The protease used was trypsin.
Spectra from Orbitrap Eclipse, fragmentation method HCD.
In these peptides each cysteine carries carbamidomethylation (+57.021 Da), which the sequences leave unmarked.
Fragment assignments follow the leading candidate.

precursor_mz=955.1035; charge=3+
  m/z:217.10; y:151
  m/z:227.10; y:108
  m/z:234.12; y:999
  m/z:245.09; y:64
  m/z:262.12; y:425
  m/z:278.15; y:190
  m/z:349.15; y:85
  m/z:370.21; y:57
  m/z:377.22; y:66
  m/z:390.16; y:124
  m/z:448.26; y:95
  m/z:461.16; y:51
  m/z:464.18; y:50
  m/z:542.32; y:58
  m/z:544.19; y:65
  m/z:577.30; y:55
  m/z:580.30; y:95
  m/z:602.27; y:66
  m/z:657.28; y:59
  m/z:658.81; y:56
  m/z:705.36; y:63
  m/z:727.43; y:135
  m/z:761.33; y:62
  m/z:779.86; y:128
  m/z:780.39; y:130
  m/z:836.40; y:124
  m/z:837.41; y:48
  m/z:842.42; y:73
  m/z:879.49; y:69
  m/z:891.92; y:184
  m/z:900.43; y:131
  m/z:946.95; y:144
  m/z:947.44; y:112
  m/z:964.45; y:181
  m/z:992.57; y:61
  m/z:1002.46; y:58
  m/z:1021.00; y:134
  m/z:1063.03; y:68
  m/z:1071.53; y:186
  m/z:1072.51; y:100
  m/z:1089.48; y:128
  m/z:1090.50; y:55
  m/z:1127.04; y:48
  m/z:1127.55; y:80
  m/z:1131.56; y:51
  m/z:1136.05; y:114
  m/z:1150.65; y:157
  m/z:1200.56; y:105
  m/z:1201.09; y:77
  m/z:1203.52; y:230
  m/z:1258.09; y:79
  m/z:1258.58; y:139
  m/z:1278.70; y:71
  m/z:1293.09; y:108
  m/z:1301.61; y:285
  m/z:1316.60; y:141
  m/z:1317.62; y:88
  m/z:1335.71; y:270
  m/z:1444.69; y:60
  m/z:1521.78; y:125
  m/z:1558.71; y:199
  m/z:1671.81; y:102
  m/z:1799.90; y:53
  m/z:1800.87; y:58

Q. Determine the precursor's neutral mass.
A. Neutral mass = 3 × (m/z − 1.00728) = 2862.289 Da.

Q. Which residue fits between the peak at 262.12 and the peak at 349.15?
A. The residue mass of serine (S) is 87.03, which matches the gap of 87.03.

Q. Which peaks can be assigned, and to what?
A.
ion	m/z
y_2 +MK	278.15
y_3 +V	377.22
y_4 +A	448.26
y_5 +E	577.30
y_6 +Q	705.36
y_7 +H	842.42
y_8 +C	1002.46
y_9 +S	1089.48
y_10 +N	1203.52
y_10++	602.27
y_11 +L	1316.60
y_11++	658.81
y_12 +Q	1444.69
y_13 +N	1558.71
y_13++	779.86
y_14 +L	1671.81
y_14++	836.40
y_15++ +Q	900.43
y_16++ +Q	964.45
y_17++ +L	1021.00
y_18++ +T	1071.53
y_19++ +E	1136.05
y_20++ +E	1200.56
y_21++ +D	1258.09
y_22++ +S	1301.61
b_2 +NF	262.12
b_3 +S	349.15
b_4 +D	464.18
y_15-NH3++	891.92
y_18-NH3++	1063.03
y_19-H2O++	1127.04
y_19-NH3++	1127.55
y_22-NH3++	1293.09
b_2-NH3	245.09
a_2	234.12
int LQQ	370.21

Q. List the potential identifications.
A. NFSDEETLQQLNQLNSCHQEAVMK (prob. 0.99)

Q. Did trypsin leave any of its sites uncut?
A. Zero.

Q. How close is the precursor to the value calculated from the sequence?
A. m/z (calc) = 955.1044; error = -0.9 ppm.

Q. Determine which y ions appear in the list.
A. y2, y3, y4, y5, y6, y7, y8, y9, y10, y11, y12, y13, y14, y15, y16, y17, y18, y19, y20, y21 and y22.